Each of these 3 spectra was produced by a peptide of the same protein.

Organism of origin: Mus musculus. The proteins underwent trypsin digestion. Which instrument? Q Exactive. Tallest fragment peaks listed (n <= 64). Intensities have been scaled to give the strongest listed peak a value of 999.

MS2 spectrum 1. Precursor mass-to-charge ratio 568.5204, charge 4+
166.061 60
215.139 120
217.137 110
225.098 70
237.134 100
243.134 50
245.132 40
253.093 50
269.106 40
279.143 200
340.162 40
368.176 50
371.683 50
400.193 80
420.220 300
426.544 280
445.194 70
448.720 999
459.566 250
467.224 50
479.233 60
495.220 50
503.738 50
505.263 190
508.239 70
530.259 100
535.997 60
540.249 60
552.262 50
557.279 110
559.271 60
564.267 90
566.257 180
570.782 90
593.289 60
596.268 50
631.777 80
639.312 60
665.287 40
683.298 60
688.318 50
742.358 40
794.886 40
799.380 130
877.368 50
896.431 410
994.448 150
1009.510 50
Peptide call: LEN[+0.9840]HTSPDVHMLPGGGAHGSTR, probability 95%
Peak annotations:
a2	215.139
internal-ML-CO	217.137
internal-N[+0.9840]H-CO	225.098
internal-VH	237.134
b2	243.134
internal-ML	245.132
internal-N[+0.9840]H	253.093
internal-HM	269.106
y5++	279.143
internal-PGGGA	340.162
internal-VHM	368.176
y8++	371.683
y9++	400.193
y4	420.220
y13+++	426.544
y10++	448.720
y14+++	459.566
a4	467.224
y19++++	479.233
b4	495.220
y11++	505.263
y16+++	530.259
y5-NH3	540.249
y5	557.279
y17+++	559.271
parent-NH3++++	564.267
b10++	566.257
y12++	570.782
b5	596.268
b11++	631.777
y13++	639.312
b6-H2O	665.287
b6	683.298
b12++	688.318
y8	742.358
y16++	794.886
y9	799.380
b8-H2O	877.368
y10	896.431
b9	994.448
y11	1009.510

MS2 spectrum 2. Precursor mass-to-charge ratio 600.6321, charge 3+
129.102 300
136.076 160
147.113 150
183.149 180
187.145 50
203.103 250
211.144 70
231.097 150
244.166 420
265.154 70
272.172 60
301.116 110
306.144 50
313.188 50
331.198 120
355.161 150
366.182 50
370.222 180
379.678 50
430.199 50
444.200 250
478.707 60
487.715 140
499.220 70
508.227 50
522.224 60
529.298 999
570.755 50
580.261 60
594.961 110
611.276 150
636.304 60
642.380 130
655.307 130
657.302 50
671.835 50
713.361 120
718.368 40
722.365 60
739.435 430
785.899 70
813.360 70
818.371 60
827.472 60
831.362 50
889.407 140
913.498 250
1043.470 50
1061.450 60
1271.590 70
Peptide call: TEKN[+0.9840]HFESSPLPTSPK, probability 95%
Peak annotations:
y1-H2O	129.102
y1	147.113
internal-PL-CO	183.149
a2	203.103
internal-PL	211.144
b2	231.097
y2	244.166
y5++	265.154
b5++	306.144
y3-H2O	313.188
y3	331.198
y7++	370.222
b6++	379.678
b7++	444.200
b8-H2O++	478.707
b8++	487.715
b9-H2O++	522.224
y5	529.298
b10-H2O++	570.755
parent-NH3+++	594.961
b5	611.276
b11++	636.304
y6	642.380
y7	739.435
y9	913.498
b9	1061.450
b11	1271.590

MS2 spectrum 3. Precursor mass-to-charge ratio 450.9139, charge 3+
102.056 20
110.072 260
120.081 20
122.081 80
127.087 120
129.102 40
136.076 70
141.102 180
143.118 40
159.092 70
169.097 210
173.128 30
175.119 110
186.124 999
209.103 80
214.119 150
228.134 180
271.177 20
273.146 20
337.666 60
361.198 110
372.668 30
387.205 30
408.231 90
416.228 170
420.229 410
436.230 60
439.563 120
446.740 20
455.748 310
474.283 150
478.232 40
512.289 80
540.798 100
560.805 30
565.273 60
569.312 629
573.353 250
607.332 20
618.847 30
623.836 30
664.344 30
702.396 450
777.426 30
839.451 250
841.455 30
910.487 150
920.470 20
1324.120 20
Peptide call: NVGGLAHEVLWR, probability 99%
Peak annotations:
immonium E	102.056
immonium H	110.072
immonium W	159.092
y1	175.119
a2	186.124
internal-AH	209.103
b2	214.119
internal-GGL	228.134
y2	361.198
y6++	420.229
y7-H2O++	446.740
y7++	455.748
y3	474.283
b6	512.289
y9++	540.798
y10-NH3++	560.805
y10++	569.312
y4	573.353
y11++	618.847
y5	702.396
y6	839.451
y7	910.487

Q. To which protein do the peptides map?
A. Potassium voltage-gated channel subfamily B member 1 (Kcnb1, Q03717).

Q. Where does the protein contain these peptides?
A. NVGGLAHEVLWR (36-47), TEKNHFESSPLPTSPK (791-806), LENHTSPDVHMLPGGGAHGSTR (832-853).

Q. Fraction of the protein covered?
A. 50 of 857 residues (6%).